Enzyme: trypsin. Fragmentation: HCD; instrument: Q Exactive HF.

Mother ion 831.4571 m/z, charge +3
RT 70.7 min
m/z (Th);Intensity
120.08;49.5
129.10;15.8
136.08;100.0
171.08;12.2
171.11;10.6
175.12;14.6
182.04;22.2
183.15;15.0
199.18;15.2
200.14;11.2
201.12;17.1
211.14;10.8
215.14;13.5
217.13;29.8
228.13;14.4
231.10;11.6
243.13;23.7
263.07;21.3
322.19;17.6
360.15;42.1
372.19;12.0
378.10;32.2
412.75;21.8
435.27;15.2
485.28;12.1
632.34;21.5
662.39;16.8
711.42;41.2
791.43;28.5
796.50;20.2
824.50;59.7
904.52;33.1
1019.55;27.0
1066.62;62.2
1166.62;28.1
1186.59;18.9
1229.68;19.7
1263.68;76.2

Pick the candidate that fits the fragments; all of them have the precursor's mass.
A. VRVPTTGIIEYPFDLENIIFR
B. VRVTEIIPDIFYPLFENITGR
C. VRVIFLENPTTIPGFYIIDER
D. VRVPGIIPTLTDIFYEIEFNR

A
Matching the b and y ions to the spectrum gives 15 for A, 1 for B, 1 for C and 1 for D.

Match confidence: confident
Matched peaks: [(175.12, "y1"), (322.19, "y2"), (435.27, "y3"), (662.39, "y5"), (791.43, "y6"), (904.52, "y7"), (1019.55, "y8"), (1166.62, "y9"), (1263.68, "y10"), (632.34, "y10(2+)"), (711.42, "b7"), (824.50, "b8"), (412.75, "b8(2+)"), (1066.62, "b10"), (1229.68, "b11"), (120.08, "b2-NH3(2+)"), (796.50, "a8"), (171.11, "GI internal"), (200.14, "NI-CO internal"), (215.14, "IE-CO internal"), (228.13, "NI internal"), (243.13, "IE internal"), (360.15, "PFD internal"), (136.08, "imm. Y")]